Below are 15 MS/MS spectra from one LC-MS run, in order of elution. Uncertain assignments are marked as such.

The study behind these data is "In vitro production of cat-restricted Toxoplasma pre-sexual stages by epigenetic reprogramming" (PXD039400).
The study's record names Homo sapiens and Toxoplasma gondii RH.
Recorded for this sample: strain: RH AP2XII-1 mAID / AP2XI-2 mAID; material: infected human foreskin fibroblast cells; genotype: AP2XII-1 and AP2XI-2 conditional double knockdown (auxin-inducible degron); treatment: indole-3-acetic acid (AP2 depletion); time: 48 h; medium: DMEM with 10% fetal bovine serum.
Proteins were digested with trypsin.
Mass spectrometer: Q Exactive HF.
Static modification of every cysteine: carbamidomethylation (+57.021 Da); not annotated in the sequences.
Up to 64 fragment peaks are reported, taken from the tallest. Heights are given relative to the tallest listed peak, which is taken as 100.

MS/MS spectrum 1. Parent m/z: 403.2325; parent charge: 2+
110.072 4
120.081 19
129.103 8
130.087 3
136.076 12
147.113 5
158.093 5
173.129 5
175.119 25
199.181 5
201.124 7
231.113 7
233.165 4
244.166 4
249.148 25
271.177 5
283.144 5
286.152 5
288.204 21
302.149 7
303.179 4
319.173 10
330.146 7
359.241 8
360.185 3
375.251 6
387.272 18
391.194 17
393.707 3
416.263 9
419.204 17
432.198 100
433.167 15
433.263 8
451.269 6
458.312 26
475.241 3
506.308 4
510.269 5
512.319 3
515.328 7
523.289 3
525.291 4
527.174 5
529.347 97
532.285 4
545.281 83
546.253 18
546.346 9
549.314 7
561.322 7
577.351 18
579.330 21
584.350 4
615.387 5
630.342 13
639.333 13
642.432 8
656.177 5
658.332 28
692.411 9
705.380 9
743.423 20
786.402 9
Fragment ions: 120.081 is imm F | 158.093 is y(1)-NH3 | 175.119 is y(1) | 271.177 is y(2)-NH3 | 288.204 is y(2) | 330.146 is b(3)-H2O | 387.272 is y(3) | 458.312 is y(4) | 512.319 is y(5)-NH3 | 529.347 is y(5)
Proposed sequence: EFAAVLR
Probability: 95%
Molecular formula: C37H60N10O10
Monoisotopic mass: 804.4494 Da

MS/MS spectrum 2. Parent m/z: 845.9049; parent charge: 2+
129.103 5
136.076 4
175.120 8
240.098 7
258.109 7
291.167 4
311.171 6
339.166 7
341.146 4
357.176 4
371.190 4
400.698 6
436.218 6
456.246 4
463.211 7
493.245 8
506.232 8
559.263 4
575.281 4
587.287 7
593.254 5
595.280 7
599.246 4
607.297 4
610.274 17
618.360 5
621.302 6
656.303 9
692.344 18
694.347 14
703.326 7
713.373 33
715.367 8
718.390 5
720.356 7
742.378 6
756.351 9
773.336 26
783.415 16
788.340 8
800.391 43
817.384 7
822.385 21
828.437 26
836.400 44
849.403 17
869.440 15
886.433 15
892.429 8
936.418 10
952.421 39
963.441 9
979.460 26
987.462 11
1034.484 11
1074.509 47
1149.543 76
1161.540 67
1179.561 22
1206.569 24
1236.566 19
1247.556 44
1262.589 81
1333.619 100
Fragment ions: no assignments
Proposed sequence: no peptide assigned
Part of the spectrum fits: EQVATSSTLYFQCR/2 at m/z 845.40, with 175.120 is y(1) | 258.109 is b(2) | 357.176 is b(3) | 463.211 is y(3) | 610.274 is y(4) | 703.326 is b(7) | 773.336 is y(5) | 1074.509 is y(8) | 1161.540 is y(9) | 1262.589 is y(10) | 1333.619 is y(11)

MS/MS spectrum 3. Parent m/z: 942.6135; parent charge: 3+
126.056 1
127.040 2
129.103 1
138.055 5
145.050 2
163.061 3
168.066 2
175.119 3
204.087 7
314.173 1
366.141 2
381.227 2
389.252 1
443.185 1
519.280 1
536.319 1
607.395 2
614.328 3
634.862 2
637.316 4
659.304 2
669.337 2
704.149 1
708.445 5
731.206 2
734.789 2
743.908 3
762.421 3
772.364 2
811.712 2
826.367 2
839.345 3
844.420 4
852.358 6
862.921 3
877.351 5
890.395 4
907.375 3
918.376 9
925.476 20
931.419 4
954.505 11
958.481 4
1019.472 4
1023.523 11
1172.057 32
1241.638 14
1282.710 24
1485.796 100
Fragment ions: no assignments
Proposed sequence: no peptide assigned

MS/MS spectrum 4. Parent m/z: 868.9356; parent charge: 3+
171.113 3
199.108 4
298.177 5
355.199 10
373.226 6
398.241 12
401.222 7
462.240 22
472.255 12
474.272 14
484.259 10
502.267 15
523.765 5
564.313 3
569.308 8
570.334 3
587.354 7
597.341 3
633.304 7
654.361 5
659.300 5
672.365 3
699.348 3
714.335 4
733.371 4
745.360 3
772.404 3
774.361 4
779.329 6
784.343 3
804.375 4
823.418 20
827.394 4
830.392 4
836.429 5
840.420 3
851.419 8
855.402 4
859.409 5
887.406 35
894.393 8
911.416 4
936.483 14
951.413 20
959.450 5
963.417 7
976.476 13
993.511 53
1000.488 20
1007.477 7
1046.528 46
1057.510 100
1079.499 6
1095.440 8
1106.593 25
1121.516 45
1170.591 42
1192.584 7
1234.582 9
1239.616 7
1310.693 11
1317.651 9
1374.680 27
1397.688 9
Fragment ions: no assignments
Proposed sequence: no reliable match
Part of the spectrum fits: TPVGFIGLGNM(ox)GNPM(ox)AK/2 at m/z 868.43, with 199.108 is b(2) | 298.177 is b(3) | 355.199 is b(4) | 462.240 is y(4) | 502.267 is b(5) | 633.304 is y(6)

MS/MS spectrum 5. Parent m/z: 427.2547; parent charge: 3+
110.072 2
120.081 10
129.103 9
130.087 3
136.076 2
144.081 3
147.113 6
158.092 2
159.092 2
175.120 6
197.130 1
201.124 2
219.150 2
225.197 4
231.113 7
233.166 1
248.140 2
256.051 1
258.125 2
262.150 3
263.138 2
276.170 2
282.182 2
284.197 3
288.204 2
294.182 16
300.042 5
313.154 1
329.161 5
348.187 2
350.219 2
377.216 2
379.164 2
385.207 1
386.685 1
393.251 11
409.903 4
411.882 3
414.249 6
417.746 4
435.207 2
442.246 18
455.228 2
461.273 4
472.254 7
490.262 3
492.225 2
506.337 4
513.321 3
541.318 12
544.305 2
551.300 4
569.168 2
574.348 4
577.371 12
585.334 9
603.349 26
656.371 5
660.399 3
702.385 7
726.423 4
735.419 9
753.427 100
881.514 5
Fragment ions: no assignments
Proposed sequence: none found

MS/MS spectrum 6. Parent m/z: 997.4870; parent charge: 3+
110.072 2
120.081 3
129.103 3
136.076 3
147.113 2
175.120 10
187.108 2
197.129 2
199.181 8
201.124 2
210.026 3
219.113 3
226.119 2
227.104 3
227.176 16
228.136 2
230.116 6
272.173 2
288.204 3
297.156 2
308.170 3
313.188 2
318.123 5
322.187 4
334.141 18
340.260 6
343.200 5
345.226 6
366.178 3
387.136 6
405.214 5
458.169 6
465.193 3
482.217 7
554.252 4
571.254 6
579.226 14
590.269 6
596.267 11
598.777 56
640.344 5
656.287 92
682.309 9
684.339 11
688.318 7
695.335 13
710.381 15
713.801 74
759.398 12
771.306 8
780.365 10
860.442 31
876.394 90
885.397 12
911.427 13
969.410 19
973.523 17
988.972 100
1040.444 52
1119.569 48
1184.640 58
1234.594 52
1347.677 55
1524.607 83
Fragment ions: no assignments
Proposed sequence: no reliable match

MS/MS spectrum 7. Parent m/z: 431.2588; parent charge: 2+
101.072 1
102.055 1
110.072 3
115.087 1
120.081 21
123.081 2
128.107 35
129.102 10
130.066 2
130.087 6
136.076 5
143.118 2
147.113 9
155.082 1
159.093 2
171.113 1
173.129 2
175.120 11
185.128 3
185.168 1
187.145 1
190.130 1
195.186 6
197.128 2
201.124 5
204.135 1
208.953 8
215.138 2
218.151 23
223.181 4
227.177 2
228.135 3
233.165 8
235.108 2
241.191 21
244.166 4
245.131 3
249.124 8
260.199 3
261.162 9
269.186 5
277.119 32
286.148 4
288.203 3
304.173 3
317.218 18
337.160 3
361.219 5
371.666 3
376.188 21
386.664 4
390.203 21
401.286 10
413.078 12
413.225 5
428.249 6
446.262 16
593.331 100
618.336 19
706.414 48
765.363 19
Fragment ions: no assignments
Proposed sequence: no confident match

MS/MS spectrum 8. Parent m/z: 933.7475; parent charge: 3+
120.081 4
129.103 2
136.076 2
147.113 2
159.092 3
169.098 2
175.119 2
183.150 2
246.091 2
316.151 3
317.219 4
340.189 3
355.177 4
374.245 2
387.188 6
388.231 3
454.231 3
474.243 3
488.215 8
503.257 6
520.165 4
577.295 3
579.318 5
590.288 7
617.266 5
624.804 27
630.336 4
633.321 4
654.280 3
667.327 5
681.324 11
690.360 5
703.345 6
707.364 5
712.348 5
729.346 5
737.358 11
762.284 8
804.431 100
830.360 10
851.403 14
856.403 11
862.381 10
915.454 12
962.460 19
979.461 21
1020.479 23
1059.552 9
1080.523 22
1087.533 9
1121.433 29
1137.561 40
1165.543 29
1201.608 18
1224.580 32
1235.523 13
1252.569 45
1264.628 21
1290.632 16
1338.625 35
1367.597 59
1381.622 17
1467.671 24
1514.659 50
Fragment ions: no assignments
Proposed sequence: no peptide assigned
Part of the spectrum fits: NMNCIEMGGNPLENSGFEPGAFDGLK/3 at m/z 933.41, with 147.113 is y(1) | 246.091 is b(2) | 317.219 is y(3) | 520.165 is b(4) | 1137.561 is y(11) | 1338.625 is y(13) | 1467.671 is y(14)

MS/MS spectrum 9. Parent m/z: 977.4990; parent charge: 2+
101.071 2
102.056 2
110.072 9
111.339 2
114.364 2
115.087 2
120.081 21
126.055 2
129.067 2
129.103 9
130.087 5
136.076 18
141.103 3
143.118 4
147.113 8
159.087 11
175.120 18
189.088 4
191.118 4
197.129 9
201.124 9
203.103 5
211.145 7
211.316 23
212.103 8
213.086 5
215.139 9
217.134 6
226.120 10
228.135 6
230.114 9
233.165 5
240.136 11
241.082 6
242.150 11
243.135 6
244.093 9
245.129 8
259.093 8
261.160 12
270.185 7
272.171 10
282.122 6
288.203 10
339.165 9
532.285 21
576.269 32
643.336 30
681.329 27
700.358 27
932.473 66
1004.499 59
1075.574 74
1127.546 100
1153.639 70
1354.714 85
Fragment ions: no assignments
Proposed sequence: unidentified

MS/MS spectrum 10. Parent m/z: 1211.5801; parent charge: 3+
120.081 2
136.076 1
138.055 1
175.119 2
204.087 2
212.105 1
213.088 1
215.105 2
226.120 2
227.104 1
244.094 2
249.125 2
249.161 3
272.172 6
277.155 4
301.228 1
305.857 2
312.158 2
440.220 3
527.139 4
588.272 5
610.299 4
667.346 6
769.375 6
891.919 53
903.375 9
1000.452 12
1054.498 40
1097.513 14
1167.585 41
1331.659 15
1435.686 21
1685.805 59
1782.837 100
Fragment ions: no assignments
Proposed sequence: unassigned

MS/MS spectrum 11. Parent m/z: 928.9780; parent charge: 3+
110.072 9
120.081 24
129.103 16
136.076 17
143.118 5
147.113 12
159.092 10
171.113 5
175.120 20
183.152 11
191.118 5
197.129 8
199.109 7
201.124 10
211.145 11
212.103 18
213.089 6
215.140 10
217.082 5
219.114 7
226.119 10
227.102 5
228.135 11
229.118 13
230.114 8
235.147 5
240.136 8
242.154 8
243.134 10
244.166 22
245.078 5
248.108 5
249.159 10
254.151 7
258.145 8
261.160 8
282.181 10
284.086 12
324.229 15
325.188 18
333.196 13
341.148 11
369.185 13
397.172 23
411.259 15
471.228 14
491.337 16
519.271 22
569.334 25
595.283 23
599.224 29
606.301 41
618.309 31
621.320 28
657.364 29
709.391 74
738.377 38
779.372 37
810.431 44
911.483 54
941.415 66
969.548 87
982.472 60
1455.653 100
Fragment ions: no assignments
Proposed sequence: unassigned

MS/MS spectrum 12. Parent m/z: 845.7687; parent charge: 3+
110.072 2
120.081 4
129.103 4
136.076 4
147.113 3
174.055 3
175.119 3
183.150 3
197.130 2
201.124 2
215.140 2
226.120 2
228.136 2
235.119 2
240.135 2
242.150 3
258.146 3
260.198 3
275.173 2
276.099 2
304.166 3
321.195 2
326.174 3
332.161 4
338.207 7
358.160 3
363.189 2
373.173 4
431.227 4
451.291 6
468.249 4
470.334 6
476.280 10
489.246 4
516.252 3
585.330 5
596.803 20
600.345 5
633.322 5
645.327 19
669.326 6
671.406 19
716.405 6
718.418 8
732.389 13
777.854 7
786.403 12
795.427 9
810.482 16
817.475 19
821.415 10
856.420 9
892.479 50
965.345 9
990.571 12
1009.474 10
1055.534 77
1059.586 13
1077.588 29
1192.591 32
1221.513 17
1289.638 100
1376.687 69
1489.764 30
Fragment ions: no assignments
Proposed sequence: not identified

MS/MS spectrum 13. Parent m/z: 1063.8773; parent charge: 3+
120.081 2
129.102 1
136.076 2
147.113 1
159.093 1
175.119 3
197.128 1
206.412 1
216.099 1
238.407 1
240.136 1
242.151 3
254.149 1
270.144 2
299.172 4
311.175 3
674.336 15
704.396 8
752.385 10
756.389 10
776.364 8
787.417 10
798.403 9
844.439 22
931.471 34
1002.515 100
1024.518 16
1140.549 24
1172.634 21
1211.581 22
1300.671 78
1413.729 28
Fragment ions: 136.076 is imm Y | 159.093 is imm W | 175.119 is y(1) | 216.099 is internal ASG | 242.151 is internal QL | 299.172 is internal QGL | 674.336 is y(5) | 756.389 is b(6) | 787.417 is y(6) | 798.403 is b(15)-H2O^2 | 844.439 is y(7) | 931.471 is y(8) | 1002.515 is y(9) | 1300.671 is y(12)
Proposed sequence: LKQEEQGLTEEVATGYLGQLASGIWNAQR
Probability: 90%
Molecular formula: C139H221N39O47
Monoisotopic mass: 3188.6102 Da
Protein match: Putative zinc finger protein (BN1205_106000, A0A0F7V5X4)
Protein's organism: Toxoplasma gondii

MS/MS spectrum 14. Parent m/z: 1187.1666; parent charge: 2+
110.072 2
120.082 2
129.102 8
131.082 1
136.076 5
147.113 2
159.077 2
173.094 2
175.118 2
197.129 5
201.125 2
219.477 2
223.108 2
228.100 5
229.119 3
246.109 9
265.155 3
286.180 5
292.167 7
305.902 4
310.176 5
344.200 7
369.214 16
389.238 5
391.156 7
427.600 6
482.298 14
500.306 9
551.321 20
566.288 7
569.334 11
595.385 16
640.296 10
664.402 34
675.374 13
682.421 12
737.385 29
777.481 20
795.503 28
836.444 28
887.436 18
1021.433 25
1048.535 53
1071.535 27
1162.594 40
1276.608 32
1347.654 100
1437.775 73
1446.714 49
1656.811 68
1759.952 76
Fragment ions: no assignments
Proposed sequence: no confident match

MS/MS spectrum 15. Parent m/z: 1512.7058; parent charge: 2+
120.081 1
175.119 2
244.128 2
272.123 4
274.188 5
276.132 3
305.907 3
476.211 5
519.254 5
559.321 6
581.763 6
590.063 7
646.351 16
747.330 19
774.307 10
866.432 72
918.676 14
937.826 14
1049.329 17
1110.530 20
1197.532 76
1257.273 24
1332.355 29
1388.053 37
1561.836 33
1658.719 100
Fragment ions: no assignments
Proposed sequence: no peptide assigned